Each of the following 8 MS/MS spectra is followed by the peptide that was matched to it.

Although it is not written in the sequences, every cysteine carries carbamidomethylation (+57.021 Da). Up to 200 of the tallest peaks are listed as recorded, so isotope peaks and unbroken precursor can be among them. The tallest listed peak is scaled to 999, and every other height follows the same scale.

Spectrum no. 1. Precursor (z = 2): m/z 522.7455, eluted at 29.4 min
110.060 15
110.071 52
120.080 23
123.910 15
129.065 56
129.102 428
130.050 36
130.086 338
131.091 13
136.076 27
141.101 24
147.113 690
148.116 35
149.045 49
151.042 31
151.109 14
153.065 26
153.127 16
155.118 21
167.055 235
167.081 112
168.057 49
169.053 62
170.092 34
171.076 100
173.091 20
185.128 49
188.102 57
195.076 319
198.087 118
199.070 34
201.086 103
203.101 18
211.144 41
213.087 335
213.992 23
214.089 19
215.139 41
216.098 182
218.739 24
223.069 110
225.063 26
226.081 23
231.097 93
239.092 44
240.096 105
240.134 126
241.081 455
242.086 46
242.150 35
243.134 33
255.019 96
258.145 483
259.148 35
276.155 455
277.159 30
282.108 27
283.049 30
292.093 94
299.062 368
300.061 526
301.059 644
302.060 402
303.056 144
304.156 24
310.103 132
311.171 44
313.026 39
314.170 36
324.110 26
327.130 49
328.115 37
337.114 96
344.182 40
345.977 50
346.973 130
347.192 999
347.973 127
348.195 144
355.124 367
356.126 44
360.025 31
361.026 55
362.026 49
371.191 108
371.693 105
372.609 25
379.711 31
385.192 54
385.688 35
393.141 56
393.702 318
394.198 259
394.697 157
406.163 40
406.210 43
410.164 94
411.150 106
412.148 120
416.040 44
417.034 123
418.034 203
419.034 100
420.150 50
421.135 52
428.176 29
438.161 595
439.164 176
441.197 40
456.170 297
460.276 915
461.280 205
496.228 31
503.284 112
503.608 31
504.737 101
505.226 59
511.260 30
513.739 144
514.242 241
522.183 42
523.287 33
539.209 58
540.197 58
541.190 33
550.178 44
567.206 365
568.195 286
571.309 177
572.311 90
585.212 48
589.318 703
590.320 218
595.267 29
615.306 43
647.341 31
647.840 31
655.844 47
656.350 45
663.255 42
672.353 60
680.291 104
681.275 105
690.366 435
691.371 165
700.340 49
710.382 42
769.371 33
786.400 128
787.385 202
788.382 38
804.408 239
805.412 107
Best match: (pyro)-QENTELAEK
Probability: 99%
Fragment assignments: 129.10 y1-H2O; 130.09 y1-NH3; 131.09 y1-NH3 isotope; 147.11 y1; 148.12 y1 isotope; 173.09 internal AE-CO; 185.13 internal LA; 188.10 internal NT-CO; 198.09 internal NT-H2O; 201.09 internal AE; 203.10 internal TE-CO; 213.09 a2; 214.09 a2 isotope; 215.14 internal EL-CO; 216.10 internal NT; 223.07 b2-H2O; 231.10 internal TE; 241.08 b2; 242.09 b2 isotope; 243.13 internal EL; 258.15 y2-H2O; 259.15 y2-H2O isotope; 276.16 y2; 277.16 y2 isotope; 314.17 internal ELA; 327.13 a3; 337.11 b3-H2O; 344.18 internal TEL; 347.19 y3; 348.20 y3 isotope; 355.12 b3; 356.13 b3 isotope; 393.70 y7-H2O 2+; 394.20 y7-NH3 2+; 394.70 y7-NH3 2+ isotope; 428.18 a4; 438.16 b4-H2O; 439.16 b4-H2O isotope; 456.17 b4; 460.28 y4; 461.28 y4 isotope; 513.74 prec-H2O 2+; 567.21 b5-H2O; 571.31 y5-H2O; 572.31 y5-H2O isotope; 585.21 b5; 589.32 y5; 590.32 y5 isotope; 672.35 y6-H2O; 680.29 b6-H2O; 681.28 b6-NH3; 690.37 y6; 691.37 y6 isotope; 786.40 y7-H2O; 787.39 y7-NH3; 788.38 y7-NH3 isotope; 804.41 y7; 805.41 y7 isotope

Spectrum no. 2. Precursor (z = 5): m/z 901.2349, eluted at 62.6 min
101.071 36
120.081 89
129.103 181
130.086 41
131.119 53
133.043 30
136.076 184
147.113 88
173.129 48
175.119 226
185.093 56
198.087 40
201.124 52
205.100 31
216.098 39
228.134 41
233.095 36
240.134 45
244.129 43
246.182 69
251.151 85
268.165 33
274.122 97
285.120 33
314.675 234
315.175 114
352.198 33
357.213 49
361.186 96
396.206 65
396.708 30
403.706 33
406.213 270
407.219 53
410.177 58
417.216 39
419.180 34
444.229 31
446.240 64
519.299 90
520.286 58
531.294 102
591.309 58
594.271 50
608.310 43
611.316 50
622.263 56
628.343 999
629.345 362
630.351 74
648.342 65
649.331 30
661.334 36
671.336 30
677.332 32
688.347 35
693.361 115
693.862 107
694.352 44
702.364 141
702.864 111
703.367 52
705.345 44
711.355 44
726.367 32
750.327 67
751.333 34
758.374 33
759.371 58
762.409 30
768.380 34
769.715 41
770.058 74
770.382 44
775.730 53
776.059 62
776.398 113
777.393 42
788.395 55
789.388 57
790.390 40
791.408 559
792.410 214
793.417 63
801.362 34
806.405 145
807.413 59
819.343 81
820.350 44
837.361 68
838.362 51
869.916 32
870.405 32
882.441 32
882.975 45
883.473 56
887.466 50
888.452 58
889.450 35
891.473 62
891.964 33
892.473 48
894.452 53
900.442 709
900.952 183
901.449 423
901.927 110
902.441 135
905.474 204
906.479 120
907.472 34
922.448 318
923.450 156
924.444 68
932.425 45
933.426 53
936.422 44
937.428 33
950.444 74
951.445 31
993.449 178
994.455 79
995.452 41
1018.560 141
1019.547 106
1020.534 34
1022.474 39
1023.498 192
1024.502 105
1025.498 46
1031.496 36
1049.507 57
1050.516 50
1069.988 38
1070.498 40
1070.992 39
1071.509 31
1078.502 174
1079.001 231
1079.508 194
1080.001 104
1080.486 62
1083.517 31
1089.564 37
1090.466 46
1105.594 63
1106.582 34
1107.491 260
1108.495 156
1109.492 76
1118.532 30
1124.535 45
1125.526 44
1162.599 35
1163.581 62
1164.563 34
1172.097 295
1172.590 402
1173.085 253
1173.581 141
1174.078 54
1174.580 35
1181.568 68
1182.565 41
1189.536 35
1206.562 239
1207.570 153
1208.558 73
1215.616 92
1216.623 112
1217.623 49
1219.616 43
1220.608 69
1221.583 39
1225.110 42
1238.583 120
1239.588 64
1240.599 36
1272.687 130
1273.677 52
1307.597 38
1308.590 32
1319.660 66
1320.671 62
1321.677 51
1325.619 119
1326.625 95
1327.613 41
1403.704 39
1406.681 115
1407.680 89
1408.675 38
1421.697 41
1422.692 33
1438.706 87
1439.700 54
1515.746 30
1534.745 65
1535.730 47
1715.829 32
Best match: (ac)-GIHETTFNSIMKCDVDIRKDLYANTVLSGGTTMYPGIADR
Probability: 90%
Fragment assignments: 120.08 imm. F; 133.04 imm. C(cam); 136.08 imm. Y; 173.13 internal SI-CO; 175.12 y1; 198.09 internal NT-H2O; 201.12 internal SI; 205.10 internal TM-CO; 216.10 internal NT; 233.10 internal TM; 244.13 internal KD; 251.15 internal IH; 268.17 internal PGI; 314.68 y6 2+; 315.18 y6 2+ isotope; 357.21 internal KDL; 361.19 y3; 396.21 y7 2+; 396.71 y7 2+ isotope; 531.29 y5; 611.32 y6-NH3; 628.34 y6; 629.35 y6 isotope; 630.35 y6 2nd isotope; 791.41 y7; 792.41 y7 isotope; 793.42 y7 2nd isotope; 922.45 y8; 923.45 y8 isotope; 993.45 b17-H2O 2+; 1023.50 y9; 1024.50 y9 isotope; 1025.50 y9 2nd isotope; 1124.54 y10; 1163.58 y22-NH3 2+; 1172.10 y22 2+; 1172.59 y22 2+ isotope; 1173.09 y22 2+ 2nd isotope; 1173.58 y22 2+ 3rd isotope; 1181.57 y11; 1182.57 y11 isotope; 1238.58 y12; 1239.59 y12 isotope; 1240.60 y12 2nd isotope; 1307.60 y13-H2O; 1308.59 y13-H2O isotope; 1325.62 y13; 1326.63 y13 isotope; 1438.71 y14; 1439.70 y14 isotope

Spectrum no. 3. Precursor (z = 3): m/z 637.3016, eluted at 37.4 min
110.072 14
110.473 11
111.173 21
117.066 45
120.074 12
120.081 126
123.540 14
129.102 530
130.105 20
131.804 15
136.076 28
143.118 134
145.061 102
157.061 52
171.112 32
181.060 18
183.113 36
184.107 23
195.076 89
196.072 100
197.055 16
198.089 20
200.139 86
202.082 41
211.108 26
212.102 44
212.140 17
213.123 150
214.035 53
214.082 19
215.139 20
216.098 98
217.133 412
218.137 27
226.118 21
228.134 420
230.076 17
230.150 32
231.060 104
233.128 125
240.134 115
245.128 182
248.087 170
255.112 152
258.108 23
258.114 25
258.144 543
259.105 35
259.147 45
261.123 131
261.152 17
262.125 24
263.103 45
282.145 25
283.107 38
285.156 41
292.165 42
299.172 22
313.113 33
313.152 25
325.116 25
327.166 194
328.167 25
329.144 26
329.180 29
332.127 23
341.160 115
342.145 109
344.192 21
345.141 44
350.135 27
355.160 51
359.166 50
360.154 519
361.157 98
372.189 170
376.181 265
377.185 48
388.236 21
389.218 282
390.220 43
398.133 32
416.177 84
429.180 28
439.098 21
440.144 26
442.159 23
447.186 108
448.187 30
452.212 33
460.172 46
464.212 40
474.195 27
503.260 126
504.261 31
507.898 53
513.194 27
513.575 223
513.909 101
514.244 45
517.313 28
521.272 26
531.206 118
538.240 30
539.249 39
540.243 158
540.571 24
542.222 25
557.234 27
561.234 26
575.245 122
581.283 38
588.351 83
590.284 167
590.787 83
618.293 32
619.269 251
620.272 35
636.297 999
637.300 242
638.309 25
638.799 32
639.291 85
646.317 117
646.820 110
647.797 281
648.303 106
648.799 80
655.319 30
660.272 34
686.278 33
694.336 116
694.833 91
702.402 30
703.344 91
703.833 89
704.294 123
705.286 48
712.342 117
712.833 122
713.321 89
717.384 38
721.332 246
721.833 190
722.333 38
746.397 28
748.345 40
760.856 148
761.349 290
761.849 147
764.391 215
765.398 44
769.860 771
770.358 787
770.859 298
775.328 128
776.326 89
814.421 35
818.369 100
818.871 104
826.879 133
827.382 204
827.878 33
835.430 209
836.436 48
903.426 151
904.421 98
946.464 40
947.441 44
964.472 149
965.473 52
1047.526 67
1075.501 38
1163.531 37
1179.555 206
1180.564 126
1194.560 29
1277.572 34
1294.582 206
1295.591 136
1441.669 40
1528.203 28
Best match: SGINPFDSQEAKPYKND
Probability: 99%
Fragment assignments: 117.07 a2; 120.08 imm. F; 136.08 imm. Y; 143.12 internal GI-CO; 145.06 b2; 171.11 internal GI; 184.11 internal NP-CO; 198.09 internal SQ-H2O; 200.14 internal AK; 212.10 internal NP; 216.10 internal SQ; 217.13 internal PF-CO; 218.14 internal PF-CO isotope; 228.13 internal IN; 230.08 y2-H2O; 230.15 a3; 231.06 y2-NH3; 240.13 b3-H2O; 245.13 internal PF; 248.09 y2; 258.11 internal QE; 258.14 b3; 259.15 b3 isotope; 261.12 y4-H2O 2+; 263.10 internal FD; 285.16 internal GIN; 292.17 internal YK; 329.14 internal QEA; 329.18 internal EAK; 344.19 a4; 345.14 internal SQE; 350.14 internal FDS; 355.16 b4-NH3; 360.15 internal PFD; 361.16 internal PFD isotope; 372.19 b4; 376.18 y3; 377.19 y3 isotope; 389.22 internal KPY; 390.22 internal KPY isotope; 416.18 internal SQEA; 447.19 internal PFDS; 448.19 internal PFDS isotope; 452.21 b5-NH3; 474.20 internal NPFD; 503.26 internal PYKN; 504.26 internal PYKN isotope; 517.31 internal KPYK; 539.25 y4; 575.25 internal PFDSQ; 581.28 y10-H2O 2+; 590.28 y10 2+; 590.79 y10 2+ isotope; 618.29 y5-H2O; 619.27 y5-NH3; 620.27 y5-NH3 isotope; 637.30 prec 3+; 639.29 y11-NH3 2+; 647.80 y11 2+; 648.30 y11 2+ isotope; 648.80 y11 2+ 2nd isotope; 713.32 b7-H2O; 721.33 y12 2+; 721.83 y12 2+ isotope; 722.33 y12 2+ 2nd isotope; 760.86 y13-H2O 2+; 761.35 y13-NH3 2+; 761.85 y13-NH3 2+ isotope; 764.39 y6; 765.40 y6 isotope; 769.86 y13 2+; 770.36 y13 2+ isotope; 770.86 y13 2+ 2nd isotope; 818.37 b8; 826.88 y14 2+; 827.38 y14 2+ isotope; 827.88 y14 2+ 2nd isotope; 835.43 y7; 836.44 y7 isotope; 903.43 y16-NH3 2+; 946.46 y8-H2O; 947.44 y8-NH3; 964.47 y8; 965.47 y8 isotope; 1075.50 y9-NH3; 1179.56 y10; 1180.56 y10 isotope; 1277.57 y11-NH3; 1294.58 y11; 1295.59 y11 isotope; 1441.67 y12

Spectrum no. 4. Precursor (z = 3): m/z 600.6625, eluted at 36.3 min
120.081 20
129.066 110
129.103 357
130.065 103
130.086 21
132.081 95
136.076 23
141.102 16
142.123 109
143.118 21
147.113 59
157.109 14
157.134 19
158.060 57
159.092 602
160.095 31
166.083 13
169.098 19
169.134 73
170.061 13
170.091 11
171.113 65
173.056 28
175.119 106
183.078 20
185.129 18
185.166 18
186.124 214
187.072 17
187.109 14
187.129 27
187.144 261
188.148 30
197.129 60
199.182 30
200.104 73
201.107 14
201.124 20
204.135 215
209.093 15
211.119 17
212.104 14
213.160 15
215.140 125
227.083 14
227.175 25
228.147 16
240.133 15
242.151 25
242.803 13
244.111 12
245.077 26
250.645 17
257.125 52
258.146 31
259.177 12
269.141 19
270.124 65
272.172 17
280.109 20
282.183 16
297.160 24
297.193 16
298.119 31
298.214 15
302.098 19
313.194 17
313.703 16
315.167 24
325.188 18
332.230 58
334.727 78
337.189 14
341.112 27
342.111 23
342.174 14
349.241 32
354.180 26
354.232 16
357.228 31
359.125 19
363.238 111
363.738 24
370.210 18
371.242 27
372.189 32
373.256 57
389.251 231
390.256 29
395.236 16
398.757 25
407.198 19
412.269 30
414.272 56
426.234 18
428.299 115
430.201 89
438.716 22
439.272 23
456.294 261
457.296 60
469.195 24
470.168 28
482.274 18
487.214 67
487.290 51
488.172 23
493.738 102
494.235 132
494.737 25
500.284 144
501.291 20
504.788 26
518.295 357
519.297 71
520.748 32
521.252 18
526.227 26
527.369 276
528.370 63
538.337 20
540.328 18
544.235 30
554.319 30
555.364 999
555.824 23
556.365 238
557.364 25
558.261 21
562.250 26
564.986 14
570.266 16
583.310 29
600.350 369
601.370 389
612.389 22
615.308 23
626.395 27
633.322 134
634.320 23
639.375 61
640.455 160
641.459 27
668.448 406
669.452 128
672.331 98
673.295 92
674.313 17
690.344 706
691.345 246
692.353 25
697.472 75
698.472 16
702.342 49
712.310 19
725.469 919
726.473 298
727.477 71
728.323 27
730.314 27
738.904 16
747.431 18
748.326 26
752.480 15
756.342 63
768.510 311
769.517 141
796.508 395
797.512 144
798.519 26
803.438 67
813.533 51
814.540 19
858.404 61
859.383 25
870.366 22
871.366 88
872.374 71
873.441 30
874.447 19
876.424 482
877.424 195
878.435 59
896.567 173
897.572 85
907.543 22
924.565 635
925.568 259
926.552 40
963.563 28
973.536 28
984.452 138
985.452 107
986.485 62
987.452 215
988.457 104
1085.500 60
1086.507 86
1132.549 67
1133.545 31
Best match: RVTVVLGAQWGDEGKGK
Probability: 99%
Fragment assignments: 120.08 b2-NH3 2+; 129.07 internal GA; 129.10 y1-H2O; 130.09 y1-NH3; 143.12 internal LG-CO; 147.11 y1; 159.09 imm. W; 160.10 imm. W isotope; 171.11 internal LG; 173.06 internal GD; 185.17 internal VL-CO; 186.12 y2-H2O; 187.07 internal EG; 187.11 y2-NH3; 187.13 y2-H2O isotope; 200.10 internal AQ; 201.11 internal AQ isotope; 201.12 internal VT; 204.14 y2; 213.16 internal VL; 242.15 internal LGA; 245.08 internal DE; 250.65 y5-H2O 2+; 257.13 internal GAQ; 302.10 internal GDE; 315.17 internal EGK; 332.23 y3; 334.73 b6 2+; 354.23 b7-H2O 2+; 357.23 b3; 363.24 b7 2+; 363.74 b7 2+ isotope; 370.21 internal LGAQ; 371.24 y4-H2O; 372.19 internal EGKG; 389.25 y4; 390.26 y4 isotope; 398.76 b8 2+; 428.30 a4; 430.20 y8-NH3 2+; 438.72 y8 2+; 439.27 b4-NH3; 456.29 b4; 457.30 b4 isotope; 493.74 y9-H2O 2+; 494.24 y9-NH3 2+; 494.74 y9-NH3 2+ isotope; 500.28 y5-H2O; 501.29 y5-H2O isotope; 518.30 y5; 519.30 y5 isotope; 527.37 a5; 528.37 a5 isotope; 538.34 b5-NH3; 555.36 b5; 555.82 b10 2+; 556.37 b5 isotope; 557.36 b5 2nd isotope; 558.26 y11-NH3 2+; 615.31 y6-H2O; 633.32 y6; 634.32 y6 isotope; 640.46 a6; 641.46 a6 isotope; 668.45 b6; 669.45 b6 isotope; 672.33 y7-H2O; 690.34 y7; 691.35 y7 isotope; 692.35 y7 2nd isotope; 697.47 a7; 698.47 a7 isotope; 725.47 b7; 726.47 b7 isotope; 727.48 b7 2nd isotope; 768.51 a8; 769.52 a8 isotope; 796.51 b8; 797.51 b8 isotope; 798.52 b8 2nd isotope; 876.42 y8; 877.42 y8 isotope; 878.44 y8 2nd isotope; 896.57 a9; 897.57 a9 isotope; 907.54 b9-NH3; 924.57 b9; 925.57 b9 isotope; 987.45 y9-NH3; 988.46 y9-NH3 isotope; 1132.55 y11; 1133.55 y11 isotope

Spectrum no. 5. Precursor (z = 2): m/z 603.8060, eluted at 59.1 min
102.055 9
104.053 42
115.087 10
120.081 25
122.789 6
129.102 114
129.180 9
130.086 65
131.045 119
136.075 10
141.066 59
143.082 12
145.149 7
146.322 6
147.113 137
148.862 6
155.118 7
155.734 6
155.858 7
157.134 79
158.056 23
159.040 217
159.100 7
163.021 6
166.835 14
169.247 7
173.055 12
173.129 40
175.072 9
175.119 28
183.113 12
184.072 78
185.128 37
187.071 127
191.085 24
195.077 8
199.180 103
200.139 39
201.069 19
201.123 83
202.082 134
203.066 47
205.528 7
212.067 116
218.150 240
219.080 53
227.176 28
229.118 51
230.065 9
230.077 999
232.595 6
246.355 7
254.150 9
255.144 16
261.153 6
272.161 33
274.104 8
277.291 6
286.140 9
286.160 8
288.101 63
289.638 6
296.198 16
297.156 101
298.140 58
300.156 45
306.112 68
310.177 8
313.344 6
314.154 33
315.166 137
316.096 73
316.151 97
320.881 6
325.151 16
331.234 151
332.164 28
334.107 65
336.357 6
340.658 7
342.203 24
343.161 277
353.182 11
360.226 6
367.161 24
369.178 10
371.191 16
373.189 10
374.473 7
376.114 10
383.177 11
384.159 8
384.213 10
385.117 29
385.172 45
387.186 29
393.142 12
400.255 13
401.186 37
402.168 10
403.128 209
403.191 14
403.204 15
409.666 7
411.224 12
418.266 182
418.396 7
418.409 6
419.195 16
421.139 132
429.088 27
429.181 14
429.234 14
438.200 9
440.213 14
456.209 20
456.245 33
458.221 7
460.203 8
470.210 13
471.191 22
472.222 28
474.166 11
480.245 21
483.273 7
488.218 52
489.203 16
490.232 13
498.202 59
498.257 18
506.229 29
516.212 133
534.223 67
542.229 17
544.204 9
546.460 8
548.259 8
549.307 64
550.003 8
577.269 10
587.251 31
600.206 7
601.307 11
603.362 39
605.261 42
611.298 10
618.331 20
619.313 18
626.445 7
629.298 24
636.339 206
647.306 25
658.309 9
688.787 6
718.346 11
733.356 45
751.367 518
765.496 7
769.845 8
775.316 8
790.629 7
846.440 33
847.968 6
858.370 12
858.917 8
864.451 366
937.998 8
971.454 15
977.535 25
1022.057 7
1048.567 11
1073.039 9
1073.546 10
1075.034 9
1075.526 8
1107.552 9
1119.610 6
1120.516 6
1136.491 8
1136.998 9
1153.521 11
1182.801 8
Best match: (carb)-DALIDSMSLAK
Probability: 99%
Fragment assignments: 104.05 imm. M; 129.10 y1-H2O; 130.09 y1-NH3; 131.05 a1; 147.11 y1; 157.13 internal AL-CO; 159.04 b1; 175.07 internal DS-CO; 185.13 internal AL; 191.09 internal SM-CO; 199.18 internal LI-CO; 200.14 y2-H2O; 201.07 internal SM-H2O; 201.12 y2-NH3; 202.08 a2; 203.07 internal DS; 212.07 b2-H2O; 218.15 y2; 219.08 internal SM; 227.18 internal LI; 229.12 internal ID; 230.08 b2; 254.15 internal SLA-H2O; 272.16 internal SLA; 288.10 internal SMS-H2O; 298.14 internal IDS-H2O; 306.11 internal SMS; 314.15 internal MSL-H2O; 315.17 a3; 316.10 internal DSM-H2O; 316.15 internal IDS; 325.15 b3-H2O; 331.23 y3; 332.16 internal MSL; 334.11 internal DSM; 342.20 internal LID; 343.16 b3; 400.26 y4-H2O; 403.20 internal MSLA; 418.27 y4; 419.20 internal SMSL; 421.14 internal DSMS; 429.23 internal LIDS; 456.25 b4; 549.31 y5; 618.33 y6-H2O; 619.31 y6-NH3; 636.34 y6; 658.31 b6; 733.36 y7-H2O; 751.37 y7; 846.44 y8-H2O; 858.37 b8-H2O; 864.45 y8; 971.45 b9-H2O; 977.54 y9; 1048.57 y10

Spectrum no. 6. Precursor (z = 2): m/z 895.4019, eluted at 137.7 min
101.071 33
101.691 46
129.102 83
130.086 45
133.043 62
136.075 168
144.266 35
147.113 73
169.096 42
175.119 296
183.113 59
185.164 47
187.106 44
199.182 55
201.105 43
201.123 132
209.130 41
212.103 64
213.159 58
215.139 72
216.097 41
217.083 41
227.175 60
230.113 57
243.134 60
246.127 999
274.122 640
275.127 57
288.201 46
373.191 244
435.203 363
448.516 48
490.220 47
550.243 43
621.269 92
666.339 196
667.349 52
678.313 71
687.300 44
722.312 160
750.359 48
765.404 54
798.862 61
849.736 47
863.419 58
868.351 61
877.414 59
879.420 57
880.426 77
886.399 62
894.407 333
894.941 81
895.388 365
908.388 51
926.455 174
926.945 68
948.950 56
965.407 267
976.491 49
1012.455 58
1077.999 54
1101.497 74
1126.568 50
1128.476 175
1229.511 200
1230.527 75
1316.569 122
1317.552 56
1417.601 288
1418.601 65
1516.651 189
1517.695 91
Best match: CIVTSTYGWTAN(deam)MER
Probability: 99%
Fragment assignments: 133.04 a1; 136.08 imm. Y; 175.12 y1; 183.11 internal VT-H2O; 185.16 internal IV-CO; 201.12 internal VT; 213.16 internal IV; 246.13 a2; 274.12 b2; 275.13 b2 isotope; 373.19 b3; 435.20 y3; 621.27 y5; 722.31 y6; 886.40 prec-H2O 2+; 908.39 y7; 965.41 y8; 1128.48 y9; 1229.51 y10; 1316.57 y11; 1417.60 y12; 1418.60 y12 isotope; 1516.65 y13

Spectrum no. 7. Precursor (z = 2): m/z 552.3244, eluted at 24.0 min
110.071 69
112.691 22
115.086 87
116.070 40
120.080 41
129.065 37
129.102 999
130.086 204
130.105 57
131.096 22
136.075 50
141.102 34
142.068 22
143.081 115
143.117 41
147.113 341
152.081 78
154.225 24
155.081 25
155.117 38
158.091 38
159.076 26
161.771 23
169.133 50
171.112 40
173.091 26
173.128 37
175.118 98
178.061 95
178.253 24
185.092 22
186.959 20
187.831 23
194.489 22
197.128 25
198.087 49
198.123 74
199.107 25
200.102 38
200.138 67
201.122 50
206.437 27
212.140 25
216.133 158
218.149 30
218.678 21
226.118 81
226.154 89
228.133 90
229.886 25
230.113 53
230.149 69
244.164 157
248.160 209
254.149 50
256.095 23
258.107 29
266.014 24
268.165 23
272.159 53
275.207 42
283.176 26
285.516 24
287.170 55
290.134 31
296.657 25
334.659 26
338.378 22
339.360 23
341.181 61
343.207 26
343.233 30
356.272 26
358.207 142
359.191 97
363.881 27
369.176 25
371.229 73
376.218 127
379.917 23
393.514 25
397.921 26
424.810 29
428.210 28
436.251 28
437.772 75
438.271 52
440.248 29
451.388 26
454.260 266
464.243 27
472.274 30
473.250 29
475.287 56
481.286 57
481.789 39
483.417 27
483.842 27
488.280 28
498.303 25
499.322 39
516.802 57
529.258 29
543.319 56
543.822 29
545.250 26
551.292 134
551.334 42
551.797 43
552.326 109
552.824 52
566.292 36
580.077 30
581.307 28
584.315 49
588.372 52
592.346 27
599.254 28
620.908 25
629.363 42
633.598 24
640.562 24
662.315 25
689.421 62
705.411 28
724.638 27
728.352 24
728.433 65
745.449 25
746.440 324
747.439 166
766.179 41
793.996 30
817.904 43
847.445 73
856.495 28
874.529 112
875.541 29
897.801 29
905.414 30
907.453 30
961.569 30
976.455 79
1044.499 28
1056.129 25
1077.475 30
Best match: (carb)-VSKGTLVQTK
Probability: 99%
Fragment assignments: 115.09 a1; 129.10 y1-H2O; 130.09 y1-NH3; 130.11 y1-H2O isotope; 143.08 b1; 147.11 y1; 230.11 b2; 230.15 y2-H2O; 248.16 y2; 254.15 internal GTL-H2O; 272.16 internal GTL; 287.17 internal KGT; 341.18 b3-NH3; 358.21 b3; 359.19 y3-NH3; 371.23 internal GTLV; 376.22 y3; 437.77 y8 2+; 438.27 y8 2+ isotope; 475.29 y4; 481.29 y9 2+; 481.79 y9 2+ isotope; 543.32 prec-H2O 2+; 543.82 prec-H2O 2+ isotope; 552.33 prec 2+; 552.82 prec 2+ isotope; 588.37 y5; 629.36 b6; 689.42 y6; 728.43 b7; 746.44 y7; 747.44 y7 isotope; 856.50 b8; 874.53 y8; 961.57 y9

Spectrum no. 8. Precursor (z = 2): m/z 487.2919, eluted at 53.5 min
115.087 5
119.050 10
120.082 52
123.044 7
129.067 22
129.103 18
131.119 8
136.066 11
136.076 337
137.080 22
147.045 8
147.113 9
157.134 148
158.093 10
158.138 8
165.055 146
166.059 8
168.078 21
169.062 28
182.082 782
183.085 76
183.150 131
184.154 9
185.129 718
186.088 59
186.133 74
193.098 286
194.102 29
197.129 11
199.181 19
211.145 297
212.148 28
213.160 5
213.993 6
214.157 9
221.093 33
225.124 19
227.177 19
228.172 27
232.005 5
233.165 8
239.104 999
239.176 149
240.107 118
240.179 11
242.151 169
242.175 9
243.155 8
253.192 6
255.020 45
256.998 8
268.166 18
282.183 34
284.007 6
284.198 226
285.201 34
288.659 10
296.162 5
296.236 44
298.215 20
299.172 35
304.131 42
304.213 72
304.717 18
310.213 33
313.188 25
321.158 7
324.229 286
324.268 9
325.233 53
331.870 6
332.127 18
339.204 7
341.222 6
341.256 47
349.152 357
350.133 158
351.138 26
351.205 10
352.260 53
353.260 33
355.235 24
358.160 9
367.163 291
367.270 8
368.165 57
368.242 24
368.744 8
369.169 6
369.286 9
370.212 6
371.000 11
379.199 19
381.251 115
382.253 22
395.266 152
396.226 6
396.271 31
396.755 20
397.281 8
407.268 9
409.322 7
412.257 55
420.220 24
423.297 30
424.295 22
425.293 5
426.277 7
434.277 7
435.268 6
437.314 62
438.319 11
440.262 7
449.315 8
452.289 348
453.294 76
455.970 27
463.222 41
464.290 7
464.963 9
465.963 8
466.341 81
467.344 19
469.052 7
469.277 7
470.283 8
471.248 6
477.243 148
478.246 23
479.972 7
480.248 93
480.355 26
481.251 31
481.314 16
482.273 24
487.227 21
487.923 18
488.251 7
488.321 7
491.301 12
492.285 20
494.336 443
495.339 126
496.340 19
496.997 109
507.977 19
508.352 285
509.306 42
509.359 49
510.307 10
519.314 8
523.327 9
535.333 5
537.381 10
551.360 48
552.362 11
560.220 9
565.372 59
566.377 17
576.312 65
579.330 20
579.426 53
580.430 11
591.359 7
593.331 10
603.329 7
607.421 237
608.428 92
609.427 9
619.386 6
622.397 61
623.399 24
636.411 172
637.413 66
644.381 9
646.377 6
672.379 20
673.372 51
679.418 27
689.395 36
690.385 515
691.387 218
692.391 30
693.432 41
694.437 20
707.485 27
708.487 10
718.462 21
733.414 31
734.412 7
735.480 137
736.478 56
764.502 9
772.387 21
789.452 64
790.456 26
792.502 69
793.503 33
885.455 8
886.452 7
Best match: IAVPLIQGY
Probability: 99%
Fragment assignments: 136.08 imm. Y; 137.08 imm. Y isotope; 157.13 a2; 158.09 internal QG-CO; 158.14 a2 isotope; 182.08 y1; 183.09 y1 isotope; 183.15 internal PL-CO; 184.15 internal PL-CO isotope; 185.13 b2; 186.09 internal QG; 186.13 b2 isotope; 197.13 internal VP; 199.18 internal LI-CO; 211.15 internal PL; 212.15 internal PL isotope; 214.16 internal IQ-CO; 221.09 y2-H2O; 227.18 internal LI; 239.10 y2; 240.11 y2 isotope; 242.15 internal IQ; 243.16 internal IQ isotope; 268.17 internal AVP; 284.20 b3; 285.20 b3 isotope; 299.17 internal IQG; 310.21 internal VPL; 324.23 internal PLI; 325.23 internal PLI isotope; 349.15 y3-H2O; 350.13 y3-NH3; 351.14 y3-NH3 isotope; 355.24 internal LIQ; 367.16 y3; 368.17 y3 isotope; 369.17 y3 2nd isotope; 381.25 b4; 382.25 b4 isotope; 412.26 internal LIQG; 423.30 internal VPLI; 452.29 internal PLIQ; 453.29 internal PLIQ isotope; 463.22 y4-NH3; 466.34 a5; 467.34 a5 isotope; 480.25 y4; 481.25 y4 isotope; 494.34 b5; 495.34 b5 isotope; 496.34 b5 2nd isotope; 579.43 a6; 580.43 a6 isotope; 593.33 y5; 607.42 b6; 608.43 b6 isotope; 609.43 b6 2nd isotope; 690.39 y6; 691.39 y6 isotope; 692.39 y6 2nd isotope; 707.49 a7; 708.49 a7 isotope; 735.48 b7; 736.48 b7 isotope; 764.50 a8; 789.45 y7; 790.46 y7 isotope; 792.50 b8; 793.50 b8 isotope

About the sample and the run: The sample originates from Homo sapiens. Precursor fragmentation: HCD.